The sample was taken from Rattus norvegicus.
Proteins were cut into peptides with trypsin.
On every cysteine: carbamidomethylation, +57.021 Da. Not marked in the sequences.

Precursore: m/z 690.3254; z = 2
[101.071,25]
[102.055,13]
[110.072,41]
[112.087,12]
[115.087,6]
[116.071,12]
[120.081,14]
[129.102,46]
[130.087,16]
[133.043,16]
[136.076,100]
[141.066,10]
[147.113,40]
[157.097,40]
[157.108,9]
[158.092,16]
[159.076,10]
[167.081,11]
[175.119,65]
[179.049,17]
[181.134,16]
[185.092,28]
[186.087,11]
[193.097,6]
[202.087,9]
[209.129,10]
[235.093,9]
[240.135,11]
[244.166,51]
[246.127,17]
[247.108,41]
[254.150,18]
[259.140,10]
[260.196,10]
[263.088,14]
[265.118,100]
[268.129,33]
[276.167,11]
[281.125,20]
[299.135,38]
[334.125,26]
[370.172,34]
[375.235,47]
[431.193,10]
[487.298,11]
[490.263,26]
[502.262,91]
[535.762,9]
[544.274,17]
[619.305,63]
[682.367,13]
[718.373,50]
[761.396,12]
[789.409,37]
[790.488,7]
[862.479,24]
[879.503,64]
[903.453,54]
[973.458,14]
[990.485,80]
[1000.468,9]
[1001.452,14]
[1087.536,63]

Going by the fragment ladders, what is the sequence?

The uncharged mass of the precursor at m/z 690.3254 (2+) is 1378.636 Da.

y ions in order from the C-terminus, measured from water plus a proton (19.018):
y1 175.119: +156.101 = R
y2 276.167: +101.048 = T
y3 375.235: +99.068 = V
y4 490.263: +115.028 = D
y5 619.305: +129.042 = E
y6 718.373: +99.068 = V
y7 789.409: +71.036 = A
y8 903.453: +114.044 = N
y9 990.485: +87.032 = S
y10 1087.536: +97.051 = P
MH+ - last y ion: 292.11 = tentatively E + Y, order unknown

What the steps support is <292.11>PSNAVEDVTR; they leave the rest open.

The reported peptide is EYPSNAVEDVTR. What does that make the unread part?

Gap 292.11 -> EY (292.106)
Total: 1378.636 Da calculated, 1378.636 Da from the precursor.

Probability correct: 0.99
Annotation:
a1: 102.055
imm(R-NH3): 112.087
imm(Y): 136.076
PS-CO internal: 157.097
y1-H2O: 157.108
y1-NH3: 158.092
PS-H2O internal: 167.081
y1: 175.119
PS internal: 185.092
NA internal: 186.087
y2-NH3: 259.140
a2: 265.118
y2: 276.167
PSN-H2O internal: 281.125
PSN internal: 299.135
PSNA internal: 370.172
y3: 375.235
y4: 490.263
y10-NH3++: 535.762
y10++: 544.274
y5: 619.305
y6: 718.373
y7: 789.409
y8: 903.453
y9-NH3: 973.458
y9: 990.485
y10: 1087.536